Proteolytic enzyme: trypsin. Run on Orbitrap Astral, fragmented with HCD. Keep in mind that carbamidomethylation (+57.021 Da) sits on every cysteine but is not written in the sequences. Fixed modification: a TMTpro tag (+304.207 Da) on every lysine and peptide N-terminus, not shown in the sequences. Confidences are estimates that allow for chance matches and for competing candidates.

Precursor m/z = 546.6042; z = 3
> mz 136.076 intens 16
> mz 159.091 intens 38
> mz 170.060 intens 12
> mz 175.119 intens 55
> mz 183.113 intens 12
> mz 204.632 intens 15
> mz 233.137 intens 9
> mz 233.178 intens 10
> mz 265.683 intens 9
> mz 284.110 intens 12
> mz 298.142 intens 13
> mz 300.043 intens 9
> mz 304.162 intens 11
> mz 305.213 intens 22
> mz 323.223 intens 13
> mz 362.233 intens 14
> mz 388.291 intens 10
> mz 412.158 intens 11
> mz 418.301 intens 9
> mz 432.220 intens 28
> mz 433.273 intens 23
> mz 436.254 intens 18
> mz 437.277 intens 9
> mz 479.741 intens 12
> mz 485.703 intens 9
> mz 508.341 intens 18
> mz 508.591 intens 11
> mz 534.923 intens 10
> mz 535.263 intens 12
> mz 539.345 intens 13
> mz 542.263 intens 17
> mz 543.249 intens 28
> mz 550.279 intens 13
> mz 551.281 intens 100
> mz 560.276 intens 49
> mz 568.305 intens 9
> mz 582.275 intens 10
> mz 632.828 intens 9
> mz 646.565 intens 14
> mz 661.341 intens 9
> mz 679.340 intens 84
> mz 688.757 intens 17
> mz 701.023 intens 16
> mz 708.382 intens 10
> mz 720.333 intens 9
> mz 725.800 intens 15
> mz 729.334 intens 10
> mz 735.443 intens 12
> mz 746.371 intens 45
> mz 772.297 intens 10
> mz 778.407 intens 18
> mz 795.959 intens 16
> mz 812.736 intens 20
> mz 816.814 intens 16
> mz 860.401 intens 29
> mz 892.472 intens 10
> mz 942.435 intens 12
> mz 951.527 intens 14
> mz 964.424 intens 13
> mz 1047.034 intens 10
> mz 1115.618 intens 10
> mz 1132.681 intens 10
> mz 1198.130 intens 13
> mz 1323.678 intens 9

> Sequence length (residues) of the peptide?
Number of residues: 10.

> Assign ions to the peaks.
175.119: y1 +R | 304.162: y2 +E | 432.220: y3 +Q | 560.276: y4 +Q | 860.401: y6 +NW | 436.254: b1 +M | 551.281: b2 +D | 679.340: b3 +Q | 778.407: b4 +V | 542.263: y4-H2O | 543.249: y4-NH3 | 729.334: y5-NH3 | 942.435: y7-NH3 | 535.263: y8-H2O^2 | 159.091: Imm-W | 305.213: cleaved tag

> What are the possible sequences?
MDQVNWQQER, 99%

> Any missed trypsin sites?
No, none.

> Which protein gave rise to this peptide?
HBS1-like protein (HBS1L, Q9Y450), residues 408 to 417.

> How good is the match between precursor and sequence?
We calculate m/z 546.6057, so the error is -2.7 ppm.

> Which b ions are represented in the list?
b1, b2, b3 and b4.